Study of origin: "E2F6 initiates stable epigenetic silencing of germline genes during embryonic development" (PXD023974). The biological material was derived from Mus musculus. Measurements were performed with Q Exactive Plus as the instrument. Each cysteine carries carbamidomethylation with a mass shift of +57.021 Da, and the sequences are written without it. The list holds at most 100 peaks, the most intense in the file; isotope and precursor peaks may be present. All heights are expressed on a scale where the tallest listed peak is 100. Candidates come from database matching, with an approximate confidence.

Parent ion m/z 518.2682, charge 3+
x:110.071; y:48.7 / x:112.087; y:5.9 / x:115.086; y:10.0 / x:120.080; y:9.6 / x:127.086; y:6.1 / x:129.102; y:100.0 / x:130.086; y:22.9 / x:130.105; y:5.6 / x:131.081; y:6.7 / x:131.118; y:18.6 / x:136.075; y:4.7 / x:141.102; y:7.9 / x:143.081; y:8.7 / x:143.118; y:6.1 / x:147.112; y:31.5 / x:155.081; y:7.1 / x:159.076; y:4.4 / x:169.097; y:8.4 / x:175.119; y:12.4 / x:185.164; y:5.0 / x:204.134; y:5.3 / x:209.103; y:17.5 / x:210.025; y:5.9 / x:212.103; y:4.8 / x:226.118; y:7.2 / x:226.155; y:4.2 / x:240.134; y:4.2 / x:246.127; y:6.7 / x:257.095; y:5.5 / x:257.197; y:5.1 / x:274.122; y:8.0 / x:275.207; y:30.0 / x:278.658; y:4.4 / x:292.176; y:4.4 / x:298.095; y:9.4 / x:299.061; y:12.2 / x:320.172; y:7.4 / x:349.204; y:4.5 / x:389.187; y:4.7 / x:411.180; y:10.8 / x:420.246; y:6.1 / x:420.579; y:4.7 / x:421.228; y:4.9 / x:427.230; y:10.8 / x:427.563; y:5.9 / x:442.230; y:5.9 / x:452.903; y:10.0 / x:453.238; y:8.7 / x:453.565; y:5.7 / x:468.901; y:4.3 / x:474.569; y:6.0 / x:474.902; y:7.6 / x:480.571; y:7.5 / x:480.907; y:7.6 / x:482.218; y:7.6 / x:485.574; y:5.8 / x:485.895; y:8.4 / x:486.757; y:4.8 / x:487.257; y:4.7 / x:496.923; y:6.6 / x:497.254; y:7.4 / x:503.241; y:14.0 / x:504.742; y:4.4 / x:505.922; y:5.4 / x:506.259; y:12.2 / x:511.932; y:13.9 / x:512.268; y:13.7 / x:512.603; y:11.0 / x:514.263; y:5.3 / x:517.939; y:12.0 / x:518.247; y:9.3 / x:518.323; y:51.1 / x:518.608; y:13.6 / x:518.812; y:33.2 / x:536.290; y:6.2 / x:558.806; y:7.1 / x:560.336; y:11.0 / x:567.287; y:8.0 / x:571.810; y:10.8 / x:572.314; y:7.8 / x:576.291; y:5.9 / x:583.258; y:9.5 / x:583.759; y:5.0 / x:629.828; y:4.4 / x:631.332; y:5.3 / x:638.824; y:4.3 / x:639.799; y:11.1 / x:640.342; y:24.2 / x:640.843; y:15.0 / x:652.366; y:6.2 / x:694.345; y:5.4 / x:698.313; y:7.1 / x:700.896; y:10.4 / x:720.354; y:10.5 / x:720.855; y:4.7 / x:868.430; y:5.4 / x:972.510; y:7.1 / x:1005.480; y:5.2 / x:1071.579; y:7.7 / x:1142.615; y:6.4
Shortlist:
1) ICHAVSTSHGLDKK: firm, 99%
Precursor error: +0.0 ppm
Intensity explained: 43%
Identified fragments: 129.102 [y1-H2O]; 110.071 [imm H]; 147.112 [y1]; 275.207 [y2]; 640.342 [y12(2+)]; 130.086 [y1-NH3]; 640.843 [y12(2+) 13C]; 639.799 [b12(2+)]; 560.336 [y5]; 571.810 [y11(2+)]; 411.180 [b3]; 427.230 [y12(3+)]; 720.354 [y13(2+)]; 274.122 [b2]; 572.314 [y11(2+) 13C]; 1071.579 [y10]; 480.907 [y13(3+) 13C]; 482.218 [b4]; 480.571 [y13(3+)]; 972.510 [y9]; 246.127 [a2]; 1142.615 [y11]; 536.290 [y10(2+)]; 427.563 [y12(3+) 13C]; 130.105 [y1-H2O 13C]; 631.332 [y12-H2O(2+)]; 257.197 [y2-H2O]; 486.757 [y9(2+)]; 487.257 [y9(2+) 13C]; 720.855 [y13(2+) 13C]; 349.204 [y6(2+)]